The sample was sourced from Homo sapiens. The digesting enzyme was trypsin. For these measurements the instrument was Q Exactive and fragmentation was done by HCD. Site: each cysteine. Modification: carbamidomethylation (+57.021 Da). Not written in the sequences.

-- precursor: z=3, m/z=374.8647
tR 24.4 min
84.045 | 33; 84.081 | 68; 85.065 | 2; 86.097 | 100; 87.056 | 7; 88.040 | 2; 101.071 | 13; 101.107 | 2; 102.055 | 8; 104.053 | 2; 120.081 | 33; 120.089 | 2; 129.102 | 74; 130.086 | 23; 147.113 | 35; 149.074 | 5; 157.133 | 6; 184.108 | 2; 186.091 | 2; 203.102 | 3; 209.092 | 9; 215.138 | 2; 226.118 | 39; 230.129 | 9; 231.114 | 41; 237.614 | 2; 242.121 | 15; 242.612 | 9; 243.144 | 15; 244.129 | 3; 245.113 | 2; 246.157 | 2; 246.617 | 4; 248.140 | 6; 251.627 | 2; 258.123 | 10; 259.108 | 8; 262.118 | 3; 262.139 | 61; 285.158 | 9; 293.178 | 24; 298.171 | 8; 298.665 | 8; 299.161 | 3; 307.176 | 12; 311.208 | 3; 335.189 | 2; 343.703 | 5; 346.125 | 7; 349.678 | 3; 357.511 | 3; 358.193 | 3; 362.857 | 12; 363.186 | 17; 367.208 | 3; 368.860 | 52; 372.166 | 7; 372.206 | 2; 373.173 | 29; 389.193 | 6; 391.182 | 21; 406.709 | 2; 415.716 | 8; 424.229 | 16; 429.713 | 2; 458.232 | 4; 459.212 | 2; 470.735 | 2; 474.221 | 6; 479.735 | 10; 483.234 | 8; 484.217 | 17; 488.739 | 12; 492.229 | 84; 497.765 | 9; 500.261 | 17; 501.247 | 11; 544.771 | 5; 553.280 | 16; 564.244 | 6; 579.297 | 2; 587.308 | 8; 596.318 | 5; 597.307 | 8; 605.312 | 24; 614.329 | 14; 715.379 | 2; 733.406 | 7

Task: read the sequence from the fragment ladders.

Taking the precursor at m/z 374.8647 with its charge of 3+, we get a neutral mass of 1121.572 Da.

With water plus a proton (19.018) as the starting point, the y ladder from the C-terminus reads:
y1 147.113: +128.095 = K
y2 262.139: +115.026 = D
y3 391.182: +129.043 = E
y4 492.229: +101.047 = T
y5 605.312: +113.083 = L/I
y6 733.406: +128.094 = K
Subtract the last y ion from the whole peptide (MH+): 389.17 = an unread stretch

So far the sequence reads (389.17 Da)KLTEDK, with masses in place of the unread parts. L is written for L/I.

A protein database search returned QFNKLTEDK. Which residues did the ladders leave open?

QFN accounts for the 389.17 gap (calc. 389.170).
Total: 1121.572 Da calculated, 1121.572 Da from the precursor.

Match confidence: confident
Interpreted peaks: imm E-H2O (84.045) | imm K-NH3 (84.081) | imm L/I (86.097) | imm N (87.056) | imm D (88.040) | a1 (101.071) | imm K (101.107) | imm E (102.055) | imm F (120.081) | y1-H2O (129.102) | y1-NH3 (130.086) | y1 (147.113) | int. LT (215.138) | y4-H2O++ (237.614) | int. NK (243.144) | y2-H2O (244.129) | y2-NH3 (245.113) | y4++ (246.617) | a2 (248.140) | b2-H2O (258.123) | b2-NH3 (259.108) | int. FN (262.118) | y2 (262.139) | b5-H2O++ (307.176) | int. TED (346.125) | b6-NH3++ (358.193) | y6++ (367.208) | parent-H2O+++ (368.860) | b3-H2O (372.166) | y3-H2O (373.173) | y3 (391.182) | y7-NH3++ (415.716) | y7++ (424.229) | y4-H2O (474.221) | b8-H2O++ (479.735) | b8++ (488.739) | y4 (492.229) | y8++ (497.765) | b4-H2O (500.261) | b4-NH3 (501.247) | y5-H2O (587.308) | y5 (605.312) | b5-NH3 (614.329) | b6-NH3 (715.379) | y6 (733.406)